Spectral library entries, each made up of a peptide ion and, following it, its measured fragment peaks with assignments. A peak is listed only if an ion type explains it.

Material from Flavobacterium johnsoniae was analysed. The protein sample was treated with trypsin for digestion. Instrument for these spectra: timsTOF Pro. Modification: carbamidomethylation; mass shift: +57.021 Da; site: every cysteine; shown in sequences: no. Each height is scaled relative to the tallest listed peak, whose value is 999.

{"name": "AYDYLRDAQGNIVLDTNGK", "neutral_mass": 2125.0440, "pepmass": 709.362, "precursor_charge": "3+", "mz": [324.170, 350.131, 419.224, 516.241, 568.264, 571.303, 626.272, 634.291, 647.335, 681.834, 690.832, 746.404, 750.890, 782.384, 859.490, 880.445, 973.538, 1030.550, 1153.536, 1267.585, 1776.931, 1891.945], "I": [64, 125, 54, 63, 74, 50, 63, 175, 999, 70, 194, 634, 107, 67, 49, 45, 70, 97, 202, 48, 210, 482], "assignment": ["y6++", "b3+", "y4+", "y5-H2O+", "b10-H2O++", "y11-NH3++", "b5+", "b11++", "y6+", "b12-H2O++", "b12++", "y7+", "y14++", "b6+", "y8+", "y16-NH3++", "y9+", "y10+", "b10+", "b11+", "y16+", "y17+"]}
How sure: 90%